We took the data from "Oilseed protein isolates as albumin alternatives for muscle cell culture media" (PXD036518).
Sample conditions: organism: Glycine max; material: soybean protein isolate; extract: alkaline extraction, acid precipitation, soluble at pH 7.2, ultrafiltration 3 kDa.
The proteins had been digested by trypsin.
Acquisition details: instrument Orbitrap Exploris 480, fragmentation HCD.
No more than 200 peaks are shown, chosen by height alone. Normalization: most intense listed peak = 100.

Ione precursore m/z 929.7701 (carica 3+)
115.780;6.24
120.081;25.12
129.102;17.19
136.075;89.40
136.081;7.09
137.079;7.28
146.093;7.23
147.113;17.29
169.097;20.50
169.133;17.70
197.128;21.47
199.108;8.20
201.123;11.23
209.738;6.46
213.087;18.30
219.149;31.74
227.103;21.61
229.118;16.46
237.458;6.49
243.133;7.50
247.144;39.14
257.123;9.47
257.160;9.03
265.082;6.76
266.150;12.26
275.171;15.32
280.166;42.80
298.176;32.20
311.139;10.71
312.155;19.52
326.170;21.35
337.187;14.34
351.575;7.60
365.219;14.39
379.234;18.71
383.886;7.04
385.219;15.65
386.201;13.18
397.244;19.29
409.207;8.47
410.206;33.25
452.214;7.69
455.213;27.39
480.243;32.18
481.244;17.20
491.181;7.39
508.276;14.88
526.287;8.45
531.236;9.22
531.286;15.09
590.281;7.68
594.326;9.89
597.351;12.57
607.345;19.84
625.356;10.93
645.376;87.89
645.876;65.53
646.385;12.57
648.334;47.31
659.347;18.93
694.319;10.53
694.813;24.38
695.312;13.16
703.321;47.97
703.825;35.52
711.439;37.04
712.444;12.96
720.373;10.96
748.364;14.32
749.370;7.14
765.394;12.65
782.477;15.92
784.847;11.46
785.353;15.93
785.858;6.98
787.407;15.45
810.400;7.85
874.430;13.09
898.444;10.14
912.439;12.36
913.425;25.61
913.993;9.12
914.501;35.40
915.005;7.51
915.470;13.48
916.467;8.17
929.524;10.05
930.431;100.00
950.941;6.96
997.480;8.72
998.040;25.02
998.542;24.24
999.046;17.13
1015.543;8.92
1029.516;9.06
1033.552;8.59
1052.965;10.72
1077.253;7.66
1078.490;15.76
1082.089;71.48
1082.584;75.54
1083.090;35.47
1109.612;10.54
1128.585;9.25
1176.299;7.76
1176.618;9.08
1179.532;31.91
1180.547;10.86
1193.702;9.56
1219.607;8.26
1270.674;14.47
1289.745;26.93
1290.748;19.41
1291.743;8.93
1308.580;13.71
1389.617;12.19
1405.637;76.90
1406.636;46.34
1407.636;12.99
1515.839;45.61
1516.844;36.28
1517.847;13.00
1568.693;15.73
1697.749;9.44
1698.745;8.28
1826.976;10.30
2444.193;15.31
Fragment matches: 147.113 y1+, 275.171 y2+, 531.286 y4+, 266.150 y4++, 659.347 y5+, 787.407 y6+, 915.470 y7+, 1078.490 y8+, 1179.532 y9+, 590.281 y9++, 1308.580 y10+, 1405.637 y11+, 703.321 y11++, 1568.693 y12+, 784.847 y12++, 1697.749 y13+, 247.144 b2+, 410.206 b3+, 594.326 b5+, 765.394 b7+, 1219.607 b11+, 129.102 y1-H2O+, 257.160 y2-H2O+, 385.219 y3-H2O+, 386.201 y3-NH3+, 898.444 y7-NH3+, 531.236 y8-NH3++, 694.319 y11-H2O++, 694.813 y11-NH3++, 748.364 b7-NH3+, 219.149 a2+, 326.170 int. PDI, 455.213 int. PDIE, 491.181 int. PETM(+31.99), 120.081 immonium F, 136.075 immonium Y, 137.079 immonium Y M+1, 695.312 y11-NH3++ M+1, 703.825 y11++ M+1, 749.370 b7-NH3+ M+1, 785.353 y12++ M+1, 785.858 y12++ M+2, 916.467 y7+ M+1, 1406.636 y11+ M+1, 1407.636 y11+ M+2, 1698.745 y13+ M+1
Proposed peptide: VFYLAGNPDIEYPETM(+31.99)QQQQQQK
How sure: 90%
Molecular formula: C122H183N31O42S
Theoretical neutral mass: 2786.2858 Da
Error: +1.0 ppm
Intensity explained: 37%
Backbone bonds with an ion: 16 of 22
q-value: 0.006
Protein: Glycinin G4 (GY4, P02858)
Position in protein: 186-208
Species: Glycine max